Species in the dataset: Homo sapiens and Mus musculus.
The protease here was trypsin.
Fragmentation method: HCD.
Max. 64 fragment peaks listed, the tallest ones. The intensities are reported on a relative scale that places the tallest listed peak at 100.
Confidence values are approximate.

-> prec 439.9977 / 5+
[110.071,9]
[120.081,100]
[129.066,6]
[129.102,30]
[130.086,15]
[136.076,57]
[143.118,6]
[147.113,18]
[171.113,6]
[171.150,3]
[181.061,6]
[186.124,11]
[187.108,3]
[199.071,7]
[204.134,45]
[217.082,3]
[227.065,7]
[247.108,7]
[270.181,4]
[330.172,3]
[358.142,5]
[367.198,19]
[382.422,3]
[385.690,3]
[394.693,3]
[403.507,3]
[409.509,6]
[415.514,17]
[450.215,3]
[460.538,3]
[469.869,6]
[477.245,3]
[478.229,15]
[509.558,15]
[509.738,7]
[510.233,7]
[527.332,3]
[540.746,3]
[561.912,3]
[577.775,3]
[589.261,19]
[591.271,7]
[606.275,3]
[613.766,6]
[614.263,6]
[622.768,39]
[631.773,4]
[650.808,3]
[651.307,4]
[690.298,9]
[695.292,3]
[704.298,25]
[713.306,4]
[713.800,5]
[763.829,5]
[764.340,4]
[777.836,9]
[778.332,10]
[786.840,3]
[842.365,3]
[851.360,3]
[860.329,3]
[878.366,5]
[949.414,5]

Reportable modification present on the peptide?
Negative.

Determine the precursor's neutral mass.
Result 2194.952 Da; calc: (m/z − 1.00728) × 5.

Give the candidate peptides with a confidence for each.
1) EDTEEHHLRDYFEQYGK (confidence 99%)

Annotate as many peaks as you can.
[(147.113, "y1"), (204.134, "y2"), (367.198, "y3"), (651.307, "y15³⁺"), (631.773, "b10²⁺"), (713.306, "b11²⁺"), (786.840, "b12²⁺"), (851.360, "b13²⁺"), (129.102, "y1-H2O"), (130.086, "y1-NH3"), (186.124, "y2-H2O"), (187.108, "y2-NH3"), (477.245, "y4-H2O"), (478.229, "y4-NH3"), (227.065, "b2-H2O"), (622.768, "b10-H2O²⁺"), (704.298, "b11-H2O²⁺"), (777.836, "b12-H2O²⁺"), (778.332, "b12-NH3²⁺"), (217.082, "a2"), (110.071, "imm(H)"), (120.081, "imm(F)"), (136.076, "imm(Y)")]

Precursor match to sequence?
Referenced to the computed m/z of 439.9984, the error is -1.6 ppm.

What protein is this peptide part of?
Heterogeneous nuclear ribonucleoprotein A1 (HNRNPA1, P09651, Homo sapiens), residues 114 to 130; it is shared, with other genes numbering 3.

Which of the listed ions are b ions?
b10, b11, b12 and b13.